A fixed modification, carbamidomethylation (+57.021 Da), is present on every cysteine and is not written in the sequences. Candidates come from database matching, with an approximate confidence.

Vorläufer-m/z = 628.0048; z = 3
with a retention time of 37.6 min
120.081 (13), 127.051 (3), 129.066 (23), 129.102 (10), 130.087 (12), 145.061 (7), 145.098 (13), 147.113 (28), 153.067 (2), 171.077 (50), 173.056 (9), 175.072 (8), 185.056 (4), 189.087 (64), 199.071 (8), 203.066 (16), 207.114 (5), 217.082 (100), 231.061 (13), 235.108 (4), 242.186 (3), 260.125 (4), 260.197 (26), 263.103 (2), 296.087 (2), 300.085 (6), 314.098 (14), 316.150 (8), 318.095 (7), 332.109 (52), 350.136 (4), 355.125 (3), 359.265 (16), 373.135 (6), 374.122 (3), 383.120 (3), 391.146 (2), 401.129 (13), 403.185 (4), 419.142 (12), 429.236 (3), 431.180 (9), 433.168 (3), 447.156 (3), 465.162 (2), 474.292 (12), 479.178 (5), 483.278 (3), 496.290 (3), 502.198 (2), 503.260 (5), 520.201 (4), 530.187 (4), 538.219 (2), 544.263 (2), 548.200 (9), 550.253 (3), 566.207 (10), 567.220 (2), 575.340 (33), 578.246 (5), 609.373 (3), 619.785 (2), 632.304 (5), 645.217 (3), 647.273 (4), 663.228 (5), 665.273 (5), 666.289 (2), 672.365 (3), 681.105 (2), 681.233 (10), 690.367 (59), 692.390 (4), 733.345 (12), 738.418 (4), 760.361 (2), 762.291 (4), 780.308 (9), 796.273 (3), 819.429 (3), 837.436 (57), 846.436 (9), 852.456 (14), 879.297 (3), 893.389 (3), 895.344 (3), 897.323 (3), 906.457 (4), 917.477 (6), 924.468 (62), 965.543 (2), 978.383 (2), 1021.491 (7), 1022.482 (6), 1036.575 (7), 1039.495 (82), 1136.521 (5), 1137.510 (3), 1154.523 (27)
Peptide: RPELLENLALTEEQAR - fairly high
PTMs: none
Monoisotopic mass: 1880.9956 Da
Precursor mass error: -1.6 ppm
Cleavages seen: 9 of 15
Source protein: tRNA (guanine-N(1)-)-methyltransferase (trmD, P0A875)
Residues: 220-235
Species: Escherichia coli
Order not fixed by the main ion series: R1-L4, E13-R16
Interpreted peaks: 575.340 b10^2, 852.456 b7, 733.345 y6, 846.436 y7, 1036.575 b9, 917.477 y8, 632.304 y5, 503.260 y4, 738.418 b6, 609.373 b5, 496.290 b4, 483.278 b8^2, 965.543 b8

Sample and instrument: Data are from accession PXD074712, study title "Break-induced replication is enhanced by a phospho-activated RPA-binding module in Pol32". Species listed for the study: Escherichia coli and Saccharomyces cerevisiae. The sample: material: recombinant Trx-Pol32 RBM (aa 248-264) fusion protein expressed in E. coli; treatment: in vitro kinase reaction with TAP-tagged Cka2. Digestion protease: trypsin. Spectra were acquired by HCD fragmentation; the instrument was Orbitrap Exploris 480.